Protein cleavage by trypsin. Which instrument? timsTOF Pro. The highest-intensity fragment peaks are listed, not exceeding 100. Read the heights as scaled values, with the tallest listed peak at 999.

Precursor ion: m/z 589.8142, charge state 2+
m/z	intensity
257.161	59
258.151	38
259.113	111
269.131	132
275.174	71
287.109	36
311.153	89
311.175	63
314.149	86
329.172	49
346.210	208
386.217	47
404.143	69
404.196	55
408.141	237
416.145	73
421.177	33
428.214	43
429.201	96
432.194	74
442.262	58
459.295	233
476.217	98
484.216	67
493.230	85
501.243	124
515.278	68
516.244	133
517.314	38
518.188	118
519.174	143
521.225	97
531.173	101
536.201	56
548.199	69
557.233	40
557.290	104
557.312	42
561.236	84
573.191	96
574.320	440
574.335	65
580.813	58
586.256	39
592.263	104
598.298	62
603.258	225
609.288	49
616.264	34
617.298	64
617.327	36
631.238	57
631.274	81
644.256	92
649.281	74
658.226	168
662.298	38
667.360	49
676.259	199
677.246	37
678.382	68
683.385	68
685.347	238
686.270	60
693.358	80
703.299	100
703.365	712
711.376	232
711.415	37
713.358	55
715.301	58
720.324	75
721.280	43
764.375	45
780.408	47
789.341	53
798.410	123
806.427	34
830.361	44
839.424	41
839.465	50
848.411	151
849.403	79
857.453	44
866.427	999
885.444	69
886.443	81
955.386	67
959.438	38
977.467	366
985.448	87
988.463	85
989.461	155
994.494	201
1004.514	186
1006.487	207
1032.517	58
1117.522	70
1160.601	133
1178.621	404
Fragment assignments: 678.382 (y_6) | 386.217 (b_3 +QTR) | 501.243 (b_4 +D) | 598.298 (b_5 +P) | 711.376 (b_6 +I) | 798.410 (b_7 +S) | 885.444 (b_8 +S) | 1032.517 (b_9 +F) | 484.216 (b_4-17) | 693.358 (b_6-18) | 780.408 (b_7-18) | 683.385 (a_6) | 857.453 (a_8) | 1004.514 (a_9) | 580.813 (precursor-18^2+) | 1178.621 (precursor)
Ranked matches:
* QTRDPISSFK, probability 0.90
Modified residues: none
Molecular formula: C51H83N15O17
Calculated monoisotopic mass: 1177.6091 Da
Precursor error: +4.0 ppm
Share of listed intensity explained: 15%
Backbone bonds with an ion: 7 of 9